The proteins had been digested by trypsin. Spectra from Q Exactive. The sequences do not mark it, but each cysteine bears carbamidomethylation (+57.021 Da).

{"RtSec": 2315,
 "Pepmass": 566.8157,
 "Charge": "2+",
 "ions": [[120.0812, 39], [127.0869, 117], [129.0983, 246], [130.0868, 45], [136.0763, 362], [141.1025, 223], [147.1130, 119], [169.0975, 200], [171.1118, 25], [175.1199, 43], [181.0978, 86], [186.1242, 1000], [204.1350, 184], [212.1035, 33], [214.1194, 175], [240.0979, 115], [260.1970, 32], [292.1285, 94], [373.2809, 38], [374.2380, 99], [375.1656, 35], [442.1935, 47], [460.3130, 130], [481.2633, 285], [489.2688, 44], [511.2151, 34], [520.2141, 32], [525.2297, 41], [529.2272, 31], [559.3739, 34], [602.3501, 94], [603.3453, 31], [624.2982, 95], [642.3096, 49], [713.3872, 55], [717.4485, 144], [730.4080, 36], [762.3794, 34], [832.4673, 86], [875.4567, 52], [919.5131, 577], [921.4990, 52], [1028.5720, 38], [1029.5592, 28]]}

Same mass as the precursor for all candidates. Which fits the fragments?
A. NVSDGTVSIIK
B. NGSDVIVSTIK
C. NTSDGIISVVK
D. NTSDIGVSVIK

Candidate A, NVSDGTVSIIK. Matched b and y ions stand at 9 for A, 2 for B, 1 for C and 2 for D.

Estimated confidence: near certain, 99%
Ion assignments: 186.1242 -> a2+ | 919.5131 -> y9+ | 214.1194 -> b2+ | 717.4485 -> y7+ | 460.3130 -> y4+ | 147.1130 -> y1+ | 832.4673 -> y8+ | 130.0868 -> y1-NH3+ | 373.2809 -> y3+ | 559.3739 -> y5+ | 260.1970 -> y2+